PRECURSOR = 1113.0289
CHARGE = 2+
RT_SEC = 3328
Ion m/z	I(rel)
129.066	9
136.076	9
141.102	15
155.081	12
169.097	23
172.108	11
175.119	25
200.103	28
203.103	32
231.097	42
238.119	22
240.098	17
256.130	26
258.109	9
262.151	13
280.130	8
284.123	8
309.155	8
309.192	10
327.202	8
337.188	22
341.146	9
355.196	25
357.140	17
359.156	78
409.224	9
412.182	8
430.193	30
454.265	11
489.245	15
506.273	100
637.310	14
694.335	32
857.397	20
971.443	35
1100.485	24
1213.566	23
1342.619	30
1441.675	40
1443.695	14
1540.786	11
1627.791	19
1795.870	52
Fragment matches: 175.119 -> y(1), 262.151 -> y(2), 409.224 -> y(3), 506.273 -> y(4), 637.310 -> y(5), 694.335 -> y(6), 857.397 -> y(7), 971.443 -> y(8), 1100.485 -> y(9), 1213.566 -> y(10), 1342.619 -> y(11), 1441.675 -> y(12), 1627.791 -> y(14), 1795.870 -> y(16), 231.097 -> b(2), 359.156 -> b(3), 430.193 -> b(4), 489.245 -> y(4)-NH3, 341.146 -> b(3)-H2O, 412.182 -> b(4)-H2O, 203.103 -> a(2), 141.102 -> int AP-CO, 169.097 -> int AP, 172.108 -> int QA-CO, 200.103 -> int QA, 238.119 -> int PAS-H2O, 240.098 -> int EQ-H2O, 256.130 -> int PAS, 258.109 -> int EQ, 355.196 -> int PASV, 454.265 -> int PASVV, 136.076 -> Y immonium
Proposed peptide: TEQAPASVVELENYGMPFSR
Conf.: near certain
Alternatives: n/a
Elemental formula: C97H149N25O33S
Precursor error: -1.7 ppm
Matched intensity: 87%
Bonds covered: 16 of 19
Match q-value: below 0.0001
Protein match: Succinate dehydrogenase [ubiquinone] flavoprotein subunit, mitochondrial (Sdha, Q8K2B3)
Location: 143-162
Specificity: one end was not made by the enzyme

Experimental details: Species of origin: Mus musculus. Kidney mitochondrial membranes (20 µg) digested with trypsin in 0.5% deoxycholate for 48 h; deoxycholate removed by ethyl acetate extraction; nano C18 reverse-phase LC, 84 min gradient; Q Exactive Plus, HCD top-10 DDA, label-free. Sample details: material: kidney mitochondrial membranes; genotype: wild type; health: healthy; time: age 4-5 weeks. Protease for the digest: trypsin. Precursor fragmentation: HCD.